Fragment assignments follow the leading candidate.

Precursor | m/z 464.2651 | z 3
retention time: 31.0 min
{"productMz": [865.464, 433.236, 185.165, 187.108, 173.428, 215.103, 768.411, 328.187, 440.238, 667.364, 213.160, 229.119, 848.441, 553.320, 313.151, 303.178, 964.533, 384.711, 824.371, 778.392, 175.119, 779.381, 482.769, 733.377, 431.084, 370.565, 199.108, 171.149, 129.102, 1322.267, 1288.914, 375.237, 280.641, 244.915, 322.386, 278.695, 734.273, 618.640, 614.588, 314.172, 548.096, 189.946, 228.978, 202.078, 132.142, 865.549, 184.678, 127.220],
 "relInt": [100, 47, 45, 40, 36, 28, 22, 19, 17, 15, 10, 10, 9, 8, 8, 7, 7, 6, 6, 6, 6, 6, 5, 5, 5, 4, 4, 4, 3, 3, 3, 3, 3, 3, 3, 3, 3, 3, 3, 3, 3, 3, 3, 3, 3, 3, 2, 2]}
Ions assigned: 175.119 = y1 +R; 303.178 = y2 +Q; 440.238 = y3 +H; 553.320 = y4 +I; 667.364 = y5 +N; 768.411 = y6 +T; 384.711 = y6 2+; 865.464 = y7 +P; 433.236 = y7 2+; 964.533 = y8 +V; 482.769 = y8 2+; 213.160 = b2 +VL; 328.187 = b3 +D; 848.441 = y7-NH3; 185.165 = a2; 187.108 = int(DV-CO); 199.108 = int(PT); 215.103 = int(DV); 229.119 = int(LD); 313.151 = int(PTN); 314.172 = int(DVV)
Matches:
- VLDVVPTNIHQR (confidence 99%)
PTMs: none | Molecular formula: C61H103N19O18 | Theoretical neutral mass: 1389.7728 Da | Precursor error: +0.4 ppm | Matched intensity: 77% | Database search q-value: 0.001 | Source protein: Fructose-1,6-bisphosphatase isozyme 2 (fbp2, B5DGL9)

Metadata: Salmon, beef fat and beetroot were mixed in 20% steps (21 mixtures), cooked repeatedly in ceramic vessels and the charred foodcrust was sampled after the 1st, 5th and 9th cooking and after 52 days of burial. Proteomics tested how well the recovered proteins reflect the food input. This deposit holds a few food reference runs and a foodcrust run. The protease used was trypsin. MS/MS on Orbitrap Fusion, fragmentation by HCD.